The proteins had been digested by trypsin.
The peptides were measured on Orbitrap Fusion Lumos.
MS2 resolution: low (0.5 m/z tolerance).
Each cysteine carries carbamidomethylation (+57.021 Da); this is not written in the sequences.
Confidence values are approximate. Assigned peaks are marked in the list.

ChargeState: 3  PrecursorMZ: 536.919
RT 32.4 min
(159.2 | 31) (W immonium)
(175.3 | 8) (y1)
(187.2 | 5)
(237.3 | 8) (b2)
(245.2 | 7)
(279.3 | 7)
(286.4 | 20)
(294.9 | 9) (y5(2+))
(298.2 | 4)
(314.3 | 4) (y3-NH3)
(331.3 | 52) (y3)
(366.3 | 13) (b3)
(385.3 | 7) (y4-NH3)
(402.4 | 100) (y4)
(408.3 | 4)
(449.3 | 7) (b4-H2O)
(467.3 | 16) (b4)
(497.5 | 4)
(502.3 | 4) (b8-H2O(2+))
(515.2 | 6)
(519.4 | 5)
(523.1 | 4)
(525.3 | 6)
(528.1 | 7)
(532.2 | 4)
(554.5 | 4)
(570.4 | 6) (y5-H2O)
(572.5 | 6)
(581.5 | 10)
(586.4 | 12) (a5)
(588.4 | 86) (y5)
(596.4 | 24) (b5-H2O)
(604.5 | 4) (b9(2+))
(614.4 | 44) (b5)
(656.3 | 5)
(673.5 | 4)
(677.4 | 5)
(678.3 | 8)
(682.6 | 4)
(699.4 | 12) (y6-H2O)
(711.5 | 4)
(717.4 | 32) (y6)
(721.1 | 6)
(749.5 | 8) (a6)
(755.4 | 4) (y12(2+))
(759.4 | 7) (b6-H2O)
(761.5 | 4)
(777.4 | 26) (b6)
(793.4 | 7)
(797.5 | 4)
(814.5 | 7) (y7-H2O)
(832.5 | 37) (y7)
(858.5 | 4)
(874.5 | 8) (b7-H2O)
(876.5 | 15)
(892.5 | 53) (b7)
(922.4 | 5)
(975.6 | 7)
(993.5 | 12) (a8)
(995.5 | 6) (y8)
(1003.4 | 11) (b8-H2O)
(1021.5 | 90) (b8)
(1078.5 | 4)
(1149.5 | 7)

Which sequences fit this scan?
VHETFYDEWAGVR (0.99)

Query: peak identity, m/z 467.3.
The ion b4 gives the peak at m/z 467.3; it corresponds to the first 4 residues (VHET), charge 1+.

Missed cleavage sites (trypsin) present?
Missed sites: 0.

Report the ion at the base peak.
The peak at m/z 402.4 belongs to y4, i.e. the last 4 residues (AGVR), charge 1+.

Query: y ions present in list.
y1, y3, y4, y5, y6, y7, y8 and y12.